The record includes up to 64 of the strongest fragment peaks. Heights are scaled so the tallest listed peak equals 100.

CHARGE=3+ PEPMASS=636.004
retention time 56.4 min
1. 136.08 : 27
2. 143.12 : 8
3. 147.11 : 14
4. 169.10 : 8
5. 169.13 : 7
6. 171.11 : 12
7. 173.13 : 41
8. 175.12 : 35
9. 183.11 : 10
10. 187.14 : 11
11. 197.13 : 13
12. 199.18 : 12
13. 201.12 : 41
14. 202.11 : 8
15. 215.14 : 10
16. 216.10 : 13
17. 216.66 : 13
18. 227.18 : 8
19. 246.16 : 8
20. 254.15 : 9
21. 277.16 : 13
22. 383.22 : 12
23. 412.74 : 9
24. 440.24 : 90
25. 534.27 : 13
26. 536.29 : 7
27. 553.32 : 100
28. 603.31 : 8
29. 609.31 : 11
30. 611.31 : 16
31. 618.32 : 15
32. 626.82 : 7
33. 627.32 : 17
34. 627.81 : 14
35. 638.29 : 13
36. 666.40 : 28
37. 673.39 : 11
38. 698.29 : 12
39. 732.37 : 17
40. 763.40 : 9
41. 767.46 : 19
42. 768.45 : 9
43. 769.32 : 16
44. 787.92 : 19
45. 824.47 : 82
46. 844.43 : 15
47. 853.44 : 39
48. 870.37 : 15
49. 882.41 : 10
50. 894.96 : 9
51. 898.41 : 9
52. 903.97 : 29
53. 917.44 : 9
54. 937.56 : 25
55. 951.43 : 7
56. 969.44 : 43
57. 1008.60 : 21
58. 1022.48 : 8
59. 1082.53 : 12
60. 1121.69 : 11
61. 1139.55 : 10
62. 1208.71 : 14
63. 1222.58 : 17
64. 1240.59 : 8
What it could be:
#1 VTMGGDHSLAIGTIIGHAR | 0.99
Modifications: none
Formula: C81H136N26O25S
Monoisotopic mass: 1904.9891 Da
Explained intensity: 73%
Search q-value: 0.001
Taxon: Mus musculus
Measured neutral mass: 1904.990 Da
Termini: one end was not made by the enzyme
Order not shown by the fragments: G4-D6, S8-L9
Peak annotations: IG-CO internal 143.12 | IG internal 171.11 | a2 173.13 | y1 175.12 | b2-H2O 183.11 | TI-CO internal 187.14 | TI-H2O internal 197.13 | II-CO internal 199.18 | b2 201.12 | TI internal 215.14 | II internal 227.18 | y2 246.16 | y5 2+ 277.16 | y3 383.22 | y8 2+ 412.74 | y4 440.24 | y5 553.32 | y6 666.40 | y13 2+ 673.39 | b7 698.29 | y7 767.46 | y16 2+ 787.92 | y8 824.47 | y17-H2O 2+ 844.43 | y17 2+ 853.44 | y18-H2O 2+ 894.96 | b9 898.41 | y18 2+ 903.97 | y9 937.56 | b10-H2O 951.43 | b10 969.44 | y10 1008.60 | b11 1082.53 | b12 1139.55 | y12 1208.71 | b13-H2O 1222.58 | b13 1240.59

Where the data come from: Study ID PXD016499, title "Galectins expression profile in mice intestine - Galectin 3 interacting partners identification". Species of origin: Mus musculus. The sample: strain: C57BL/6; material: jejunum enterocytes. The proteins underwent trypsin digestion. Tandem mass spectra were obtained by HCD.